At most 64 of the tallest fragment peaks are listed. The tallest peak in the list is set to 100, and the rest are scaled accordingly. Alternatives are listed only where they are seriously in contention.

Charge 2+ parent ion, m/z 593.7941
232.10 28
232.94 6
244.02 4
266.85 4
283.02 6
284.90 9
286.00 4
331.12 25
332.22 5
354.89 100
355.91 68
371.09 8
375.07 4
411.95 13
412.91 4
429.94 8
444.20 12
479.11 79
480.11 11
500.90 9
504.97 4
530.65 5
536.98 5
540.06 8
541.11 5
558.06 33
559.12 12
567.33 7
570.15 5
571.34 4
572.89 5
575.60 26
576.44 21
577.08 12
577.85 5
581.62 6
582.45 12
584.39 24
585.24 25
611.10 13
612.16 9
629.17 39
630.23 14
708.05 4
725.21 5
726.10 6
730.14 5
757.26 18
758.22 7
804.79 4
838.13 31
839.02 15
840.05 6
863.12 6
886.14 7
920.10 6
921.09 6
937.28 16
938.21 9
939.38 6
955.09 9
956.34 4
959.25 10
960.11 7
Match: EGNEQANIVGR [very high]
Formula: C47H79N17O19
Theoretical neutral mass: 1185.5738 Da
Intensity explained: 35%
Protein: Thioredoxin domain-containing protein (KP509_29G044400, A0A8T2R8X8)
Species: Ceratopteris richardii
Precursor neutral mass: 1185.574 Da
Residues the ladder does not order: E1-G2, N3-E4, Q5-N7, G10-R11
Identified fragments: 232.10 is y2; 283.02 is b3-H2O; 331.12 is y3; 411.95 is b4-H2O; 429.94 is b4; 444.20 is y4; 500.90 is y9(2+); 540.06 is b5-H2O; 558.06 is b5 or y5; 611.10 is b6-H2O; 629.17 is y6 or b6; 725.21 is b7-H2O; 726.10 is b7-NH3; 757.26 is y7; 758.22 is y7 13C; 838.13 is b8-H2O; 839.02 is b8-H2O 13C; 937.28 is b9-H2O; 938.21 is b9-H2O 13C; 955.09 is b9

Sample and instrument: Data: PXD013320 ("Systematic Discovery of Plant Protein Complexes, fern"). In terms of species, the sample is from Ceratopteris richardii. The sample: run type: fraction series; material: frond extract; extract: native extract, size exclusion chromatography. Digestion protease: trypsin. MS/MS acquired on Orbitrap Fusion. Fragment m/z values are accurate only to about 0.5.